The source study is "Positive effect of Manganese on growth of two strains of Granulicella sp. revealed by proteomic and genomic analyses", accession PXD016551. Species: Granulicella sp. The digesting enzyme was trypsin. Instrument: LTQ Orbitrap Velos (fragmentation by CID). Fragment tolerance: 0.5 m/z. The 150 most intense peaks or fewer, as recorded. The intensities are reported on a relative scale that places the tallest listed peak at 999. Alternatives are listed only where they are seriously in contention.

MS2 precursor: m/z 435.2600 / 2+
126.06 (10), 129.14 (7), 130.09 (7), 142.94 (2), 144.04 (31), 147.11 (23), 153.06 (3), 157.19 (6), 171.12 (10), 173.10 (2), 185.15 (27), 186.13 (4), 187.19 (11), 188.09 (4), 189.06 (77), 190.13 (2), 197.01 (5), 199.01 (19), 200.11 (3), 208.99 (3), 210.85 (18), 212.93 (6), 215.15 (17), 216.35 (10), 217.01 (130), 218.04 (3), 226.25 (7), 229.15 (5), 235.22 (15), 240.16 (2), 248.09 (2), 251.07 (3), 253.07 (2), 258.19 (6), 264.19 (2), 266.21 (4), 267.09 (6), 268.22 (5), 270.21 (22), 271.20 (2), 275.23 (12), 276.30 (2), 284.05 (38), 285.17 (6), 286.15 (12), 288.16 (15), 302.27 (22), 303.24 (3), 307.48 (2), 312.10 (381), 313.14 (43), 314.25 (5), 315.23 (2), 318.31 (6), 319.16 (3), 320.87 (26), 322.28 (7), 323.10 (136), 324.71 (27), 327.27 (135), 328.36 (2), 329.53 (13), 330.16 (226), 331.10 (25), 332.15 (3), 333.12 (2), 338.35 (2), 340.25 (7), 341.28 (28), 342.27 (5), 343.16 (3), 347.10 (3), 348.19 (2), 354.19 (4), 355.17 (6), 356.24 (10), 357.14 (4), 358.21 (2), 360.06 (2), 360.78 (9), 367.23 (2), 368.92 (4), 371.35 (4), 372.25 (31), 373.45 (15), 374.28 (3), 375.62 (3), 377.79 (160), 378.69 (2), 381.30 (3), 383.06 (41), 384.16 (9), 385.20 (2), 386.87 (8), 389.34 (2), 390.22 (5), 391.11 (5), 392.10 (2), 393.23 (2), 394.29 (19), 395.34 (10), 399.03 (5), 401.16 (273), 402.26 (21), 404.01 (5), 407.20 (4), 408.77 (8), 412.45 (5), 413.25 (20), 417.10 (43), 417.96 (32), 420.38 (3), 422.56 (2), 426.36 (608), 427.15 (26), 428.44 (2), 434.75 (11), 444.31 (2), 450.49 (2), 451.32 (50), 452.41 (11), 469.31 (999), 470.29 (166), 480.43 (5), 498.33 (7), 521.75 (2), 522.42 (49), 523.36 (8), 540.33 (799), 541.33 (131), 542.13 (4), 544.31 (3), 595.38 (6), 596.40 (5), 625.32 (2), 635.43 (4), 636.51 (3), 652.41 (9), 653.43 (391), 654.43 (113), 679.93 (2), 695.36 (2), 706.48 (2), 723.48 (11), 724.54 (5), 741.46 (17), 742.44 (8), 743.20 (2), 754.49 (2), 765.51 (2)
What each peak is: 147.11 is y1; 372.25 is y3; 469.31 is y4; 540.33 is y5; 653.43 is y6; 327.27 is y6 2+; 377.79 is y7 2+; 217.01 is b2; 330.16 is b3; 401.16 is b4; 451.32 is y4-H2O; 522.42 is y5-H2O; 312.10 is b3-H2O; 189.06 is a2; 302.27 is a3; 426.36 is prec-H2O 2+; 402.26 is b4 isotope; 452.41 is y4-H2O isotope; 470.29 is y4 isotope; 523.36 is y5-H2O isotope; 541.33 is y5 isotope; 654.43 is y6 isotope
Sequence: DTIAPPKK 0.99
Modifications: none
Chemical formula: C39H68N10O12
Calculated monoisotopic mass: 868.5018 Da
Mass error: +4.2 ppm
Share of listed intensity explained: 80%
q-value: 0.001
Protein: Viral histone-like protein (GRAN_1759, A0A4Q0T8T8)
Protein positions: 91-98